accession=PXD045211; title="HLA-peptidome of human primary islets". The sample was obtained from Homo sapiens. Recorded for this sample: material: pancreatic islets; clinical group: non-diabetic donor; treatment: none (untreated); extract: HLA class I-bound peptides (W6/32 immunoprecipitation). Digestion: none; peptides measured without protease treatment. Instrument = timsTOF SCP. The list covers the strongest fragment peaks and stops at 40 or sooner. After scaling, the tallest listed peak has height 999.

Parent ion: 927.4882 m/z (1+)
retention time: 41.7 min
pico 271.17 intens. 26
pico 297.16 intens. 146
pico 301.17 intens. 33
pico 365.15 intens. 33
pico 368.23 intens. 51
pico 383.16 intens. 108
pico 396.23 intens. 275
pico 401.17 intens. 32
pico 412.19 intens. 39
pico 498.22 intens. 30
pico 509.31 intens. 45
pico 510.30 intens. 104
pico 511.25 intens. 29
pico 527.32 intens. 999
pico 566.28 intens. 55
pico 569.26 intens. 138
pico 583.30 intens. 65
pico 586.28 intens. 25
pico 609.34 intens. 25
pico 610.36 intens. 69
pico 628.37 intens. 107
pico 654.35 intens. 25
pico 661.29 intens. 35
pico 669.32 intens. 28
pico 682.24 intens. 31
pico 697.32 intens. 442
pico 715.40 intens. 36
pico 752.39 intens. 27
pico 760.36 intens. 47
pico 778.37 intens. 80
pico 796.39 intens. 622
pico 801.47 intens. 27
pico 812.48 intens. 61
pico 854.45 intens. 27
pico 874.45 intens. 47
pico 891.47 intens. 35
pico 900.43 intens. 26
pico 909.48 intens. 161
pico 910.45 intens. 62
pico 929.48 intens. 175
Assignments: 527.32 (y5), 628.37 (y6 +T), 715.40 (y7 +S), 401.17 (b4), 498.22 (b5 +P), 569.26 (b6 +A), 697.32 (b7 +Q), 796.39 (b8 +V), 510.30 (y5-NH3), 610.36 (y6-H2O), 383.16 (b4-H2O), 778.37 (b8-H2O), 669.32 (a7), 909.48 (precursor-H2O), 910.45 (precursor-NH3), 297.16 (int PAQ), 396.23 (int PAQV)
ID: DPSTPAQVI (firm)
Modifications: none
Elemental formula: C40H66N10O15
Calculated mass: 926.4709 Da
Precursor error: +10.8 ppm
Intensity explained: 78%
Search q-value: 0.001
From protein: Phosphatidate phosphatase LPIN1 (LPIN1, Q14693)
Observed mass: 926.481 Da